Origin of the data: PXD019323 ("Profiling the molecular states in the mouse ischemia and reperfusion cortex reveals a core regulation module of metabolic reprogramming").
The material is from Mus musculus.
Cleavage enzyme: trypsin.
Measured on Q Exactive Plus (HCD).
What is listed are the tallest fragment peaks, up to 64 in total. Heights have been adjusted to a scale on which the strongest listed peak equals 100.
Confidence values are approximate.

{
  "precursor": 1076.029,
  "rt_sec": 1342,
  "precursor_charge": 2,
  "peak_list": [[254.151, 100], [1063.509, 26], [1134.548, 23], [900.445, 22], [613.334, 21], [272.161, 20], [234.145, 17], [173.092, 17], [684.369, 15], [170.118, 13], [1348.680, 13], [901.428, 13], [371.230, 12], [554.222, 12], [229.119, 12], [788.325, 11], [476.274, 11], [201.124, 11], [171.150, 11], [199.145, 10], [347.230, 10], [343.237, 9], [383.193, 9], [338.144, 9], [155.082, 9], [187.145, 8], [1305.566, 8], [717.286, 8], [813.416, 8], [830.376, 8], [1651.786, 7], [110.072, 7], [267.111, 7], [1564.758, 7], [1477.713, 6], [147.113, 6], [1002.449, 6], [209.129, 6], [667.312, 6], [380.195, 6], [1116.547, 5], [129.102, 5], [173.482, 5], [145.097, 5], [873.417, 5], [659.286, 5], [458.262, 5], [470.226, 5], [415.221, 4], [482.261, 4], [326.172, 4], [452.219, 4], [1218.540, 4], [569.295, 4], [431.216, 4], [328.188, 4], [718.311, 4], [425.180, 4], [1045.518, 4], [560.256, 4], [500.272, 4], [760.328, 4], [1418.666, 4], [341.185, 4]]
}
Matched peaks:
* 147.113 = y1 +K
* 234.145 = y2 +S
* 347.230 = y3 +I
* 476.274 = y4 +E
* 613.334 = y5 +H
* 684.369 = y6 +A
* 813.416 = y7 +E
* 900.445 = y8 +S
* 1063.509 = y9 +Y
* 1134.548 = y10 +A
* 1348.680 = y11 +K(hib)
* 1477.713 = y12 +E
* 1564.758 = y13 +S
* 1651.786 = y14 +S
* 173.092 = b2 +AT
* 272.161 = b3 +V
* 371.230 = b4 +V
* 500.272 = b5 +E
* 129.102 = y1-H2O
* 458.262 = y4-H2O
* 155.082 = b2-H2O
* 254.151 = b3-H2O
* 482.261 = b5-H2O
* 569.295 = b6-H2O
* 145.097 = a2
* 343.237 = a4
* 171.150 = int(VV-CO)
* 199.145 = int(VV)
* 201.124 = int(TV)
* 229.119 = int(VE)
* 267.111 = int(HE)
* 328.188 = int(VVE)
* 338.144 = int(EAH)
* 380.195 = int(HEI)
* 415.221 = int(EK(hib)A)
* 425.180 = int(SEAH)
* 431.216 = int(SEK(hib))
* 110.072 = H immonium
Peptide candidates:
1) ATVVESSEK(hib)AYSEAHEISK | 0.90
Mods: hydroxyisobutyrylation on K9
Chemical formula: C92H147N23O36
Intensity explained: 74%
Bonds covered: 17 of 18
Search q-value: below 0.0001
Species: Mus musculus
Order not fixed by the main ion series: A1-T2